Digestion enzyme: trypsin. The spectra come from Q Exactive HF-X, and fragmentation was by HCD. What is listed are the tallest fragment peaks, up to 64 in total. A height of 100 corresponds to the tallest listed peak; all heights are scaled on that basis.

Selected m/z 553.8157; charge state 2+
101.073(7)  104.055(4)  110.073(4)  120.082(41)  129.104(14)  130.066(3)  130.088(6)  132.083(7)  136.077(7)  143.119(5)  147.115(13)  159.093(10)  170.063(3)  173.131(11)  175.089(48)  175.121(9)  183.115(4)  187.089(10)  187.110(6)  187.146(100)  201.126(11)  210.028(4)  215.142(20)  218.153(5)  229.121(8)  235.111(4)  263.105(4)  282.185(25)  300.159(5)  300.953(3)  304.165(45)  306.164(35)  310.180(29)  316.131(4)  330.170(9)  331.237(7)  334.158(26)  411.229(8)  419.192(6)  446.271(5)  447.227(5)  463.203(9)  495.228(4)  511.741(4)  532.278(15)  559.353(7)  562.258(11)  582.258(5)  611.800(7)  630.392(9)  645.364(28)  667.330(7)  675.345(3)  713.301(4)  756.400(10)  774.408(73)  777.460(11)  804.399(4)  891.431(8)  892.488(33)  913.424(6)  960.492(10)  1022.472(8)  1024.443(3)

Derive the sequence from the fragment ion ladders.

The precursor has m/z 553.8157 and charge 2+, which gives a neutral mass of 1105.617 Da.

The y-ion series, read from the C-terminus, with a start of 19.018 (water plus a proton):
y1 147.115: +128.097 = K
y2 218.153: +71.038 = A
y3 331.237: +113.084 = L/I
y5 559.353: +228.116 = maybe D + L/I, or E + V; order not shown
y6 630.392: +71.039 = A
y7 777.460: +147.068 = F
y8 892.488: +115.028 = D
The whole peptide (MH+) lies 214.14 above the last y ion, matching maybe L/I + T; order not shown

The b-ion series, read from the N-terminus, with a start of 1.007 (one proton):
b2 215.142: +214.135 = maybe L/I + T; order not shown
b3 330.170: +115.028 = D

These steps get as far as <214.135>DFA<228.116>LAK, leaving the gaps open. Mass does not tell L from I, so L stands for either.

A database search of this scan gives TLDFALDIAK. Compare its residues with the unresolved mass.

TL accounts for the 214.135 gap (calc. 214.132).
LD accounts for the 228.116 gap (calc. 228.111).
Peptide mass: 1105.602 Da (calculated).

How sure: 0.99
Fragment matches: F immonium 120.082, y1-H2O 129.104, y1-NH3 130.088, y1 147.115, a2 187.146, y2-NH3 201.126, b2 215.142, y2 218.153, internal ALD 300.159, b3 330.170, y3 331.237, internal LDFA 447.227, y5 559.353, y6 630.392, y7 777.460, y8 892.488
Further peaks fit a co-eluting peptide: FWEILDER, charge 2, m/z 554.28; its peaks: y1 175.121, y2 304.165, b2 334.158, y3 419.192, b3 463.203, y4 532.278, y5 645.364, y6 774.408, b6 804.399, y7 960.492